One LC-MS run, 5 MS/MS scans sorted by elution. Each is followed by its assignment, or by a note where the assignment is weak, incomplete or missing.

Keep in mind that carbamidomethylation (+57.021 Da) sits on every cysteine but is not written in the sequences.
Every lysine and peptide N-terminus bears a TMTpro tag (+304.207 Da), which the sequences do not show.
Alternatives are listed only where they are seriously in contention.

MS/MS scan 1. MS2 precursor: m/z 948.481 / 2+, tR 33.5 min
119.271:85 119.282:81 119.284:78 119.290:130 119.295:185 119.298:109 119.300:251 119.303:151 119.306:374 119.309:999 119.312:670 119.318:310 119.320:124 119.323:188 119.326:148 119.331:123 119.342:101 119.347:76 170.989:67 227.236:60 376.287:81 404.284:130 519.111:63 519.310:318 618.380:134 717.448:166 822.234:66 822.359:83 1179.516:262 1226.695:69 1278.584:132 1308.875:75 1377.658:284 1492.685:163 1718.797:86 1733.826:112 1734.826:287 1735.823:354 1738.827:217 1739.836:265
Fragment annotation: 822.359 is y8; 1179.516 is y12; 1278.584 is y13 +V; 1377.658 is y14 +V; 1492.685 is y15 +D; 404.284 is b1 +V; 519.310 is b2 +D; 618.380 is b3 +V; 717.448 is b4 +V; 376.287 is a1
Best candidate: VDVVGATQGQAGSCSR
Certainty: 90%
Elemental formula: C70[13C]7H131N23[15N]2O28S; Explained intensity: 23%; Observed mass: 1894.947 Da

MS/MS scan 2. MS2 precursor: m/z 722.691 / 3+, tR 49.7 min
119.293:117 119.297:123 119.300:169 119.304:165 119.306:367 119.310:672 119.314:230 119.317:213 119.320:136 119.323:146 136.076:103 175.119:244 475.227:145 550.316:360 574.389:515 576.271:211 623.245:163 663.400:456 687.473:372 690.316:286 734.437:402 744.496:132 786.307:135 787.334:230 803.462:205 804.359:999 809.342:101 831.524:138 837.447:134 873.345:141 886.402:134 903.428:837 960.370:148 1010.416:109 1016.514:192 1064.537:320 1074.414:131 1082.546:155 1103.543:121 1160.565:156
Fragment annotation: none made
Best candidate: no peptide assigned
Observed mass: 2165.051 Da

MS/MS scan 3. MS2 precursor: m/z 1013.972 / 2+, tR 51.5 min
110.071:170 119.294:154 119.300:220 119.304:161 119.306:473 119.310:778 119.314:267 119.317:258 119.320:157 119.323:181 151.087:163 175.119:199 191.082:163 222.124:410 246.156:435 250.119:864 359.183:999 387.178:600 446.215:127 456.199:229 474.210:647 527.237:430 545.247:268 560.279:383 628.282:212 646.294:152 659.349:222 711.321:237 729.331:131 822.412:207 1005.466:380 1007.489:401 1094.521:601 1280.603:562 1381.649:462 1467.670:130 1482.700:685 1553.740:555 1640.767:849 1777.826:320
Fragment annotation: none made
Best candidate: unidentified
Observed mass: 2025.929 Da

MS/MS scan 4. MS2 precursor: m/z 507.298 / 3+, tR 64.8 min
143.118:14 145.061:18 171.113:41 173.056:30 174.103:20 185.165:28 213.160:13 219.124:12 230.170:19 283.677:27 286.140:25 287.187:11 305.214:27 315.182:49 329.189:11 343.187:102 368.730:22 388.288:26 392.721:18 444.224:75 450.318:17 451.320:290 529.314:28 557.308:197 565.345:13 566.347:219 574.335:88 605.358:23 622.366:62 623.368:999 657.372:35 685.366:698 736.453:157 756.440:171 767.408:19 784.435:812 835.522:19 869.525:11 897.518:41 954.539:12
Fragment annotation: 451.320 is y1 +K; 566.347 is y2 +D; 283.677 is y2++; 623.368 is y3 +G; 736.453 is y4 +L; 368.730 is y4++; 784.435 is b4; 392.721 is b4++; 897.518 is b5 +L; 954.539 is b6 +G; 605.358 is y3-H2O; 767.408 is b4-NH3; 143.118 is int LG-CO; 145.061 is int GD-CO; 171.113 is int LG; 173.056 is int GD; 286.140 is int LGD; 305.214 is tag ion
Best candidate: NVEHLGDK
Certainty: 50%
Runners-up: anything else [50%]
Observed mass: 1518.872 Da

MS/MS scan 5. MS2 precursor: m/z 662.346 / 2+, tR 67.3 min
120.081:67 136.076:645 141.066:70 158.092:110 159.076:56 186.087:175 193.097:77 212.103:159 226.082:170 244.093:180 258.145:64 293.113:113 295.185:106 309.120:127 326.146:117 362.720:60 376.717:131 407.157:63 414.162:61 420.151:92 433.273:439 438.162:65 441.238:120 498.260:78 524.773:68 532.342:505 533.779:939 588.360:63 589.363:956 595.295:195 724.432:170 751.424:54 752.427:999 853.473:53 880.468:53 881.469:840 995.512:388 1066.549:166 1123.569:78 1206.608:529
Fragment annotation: none made
Best candidate: not identified
Observed mass: 1322.677 Da

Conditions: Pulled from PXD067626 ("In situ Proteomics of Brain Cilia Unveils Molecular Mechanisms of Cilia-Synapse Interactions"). The sample analysed here came from Mus musculus. Experimental condition: extract: streptavidin-enriched biotinylated proteins. Proteins were subjected to digestion with trypsin. Dissociation method: HCD.